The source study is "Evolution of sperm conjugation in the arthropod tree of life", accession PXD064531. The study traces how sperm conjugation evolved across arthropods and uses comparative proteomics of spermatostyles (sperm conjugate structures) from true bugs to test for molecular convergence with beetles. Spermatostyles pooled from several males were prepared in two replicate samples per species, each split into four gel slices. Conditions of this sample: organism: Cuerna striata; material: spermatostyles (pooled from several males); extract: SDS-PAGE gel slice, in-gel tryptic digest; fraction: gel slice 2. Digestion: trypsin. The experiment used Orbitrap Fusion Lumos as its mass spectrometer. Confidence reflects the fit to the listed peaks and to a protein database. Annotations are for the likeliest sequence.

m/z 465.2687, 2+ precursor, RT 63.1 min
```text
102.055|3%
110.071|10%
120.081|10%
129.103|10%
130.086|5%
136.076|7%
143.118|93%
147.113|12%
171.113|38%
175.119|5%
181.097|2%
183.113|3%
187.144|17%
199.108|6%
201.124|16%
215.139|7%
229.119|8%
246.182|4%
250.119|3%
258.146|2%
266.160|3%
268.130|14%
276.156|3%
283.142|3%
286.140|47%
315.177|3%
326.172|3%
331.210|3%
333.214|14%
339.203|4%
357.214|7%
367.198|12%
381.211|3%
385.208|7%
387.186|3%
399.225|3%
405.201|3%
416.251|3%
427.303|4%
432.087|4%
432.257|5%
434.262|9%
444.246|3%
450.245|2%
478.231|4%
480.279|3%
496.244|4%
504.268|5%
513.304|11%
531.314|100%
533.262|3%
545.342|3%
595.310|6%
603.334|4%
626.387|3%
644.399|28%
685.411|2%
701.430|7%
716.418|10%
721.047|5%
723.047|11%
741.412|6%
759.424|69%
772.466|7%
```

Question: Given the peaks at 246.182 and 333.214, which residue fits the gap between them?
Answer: The gap comes to 87.032. The residue that fits is serine (S), residue mass 87.032.

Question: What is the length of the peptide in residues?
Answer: It contains 9 residues.

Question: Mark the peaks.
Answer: y1 147.113, y2 246.182, y3 333.214, y4 434.262, y5 531.314, y5++ 266.160, y6 644.399, y7 759.424, b2 171.113, b3 286.140, b4 399.225, y1-H2O 129.103, y1-NH3 130.086, y4-H2O 416.251, y5-H2O 513.304, y6-H2O 626.387, y7-H2O 741.412, b3-H2O 268.130, b4-H2O 381.211, a2 143.118, a3 258.146, int. PT-H2O 181.097, int. PT 199.108, int. LD-CO 201.124, int. LD 229.119, int. DLP 326.172, int. PTSV 385.208

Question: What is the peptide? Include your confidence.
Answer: GLDLPTSVK, probability 99%
Another precursor seems to contribute: EGITTHVGVGHAGVITGVR (4+, m/z 465.76): y1 175.119, y3 331.210, y4 432.257, y5 545.342, y7 701.430, y8 772.466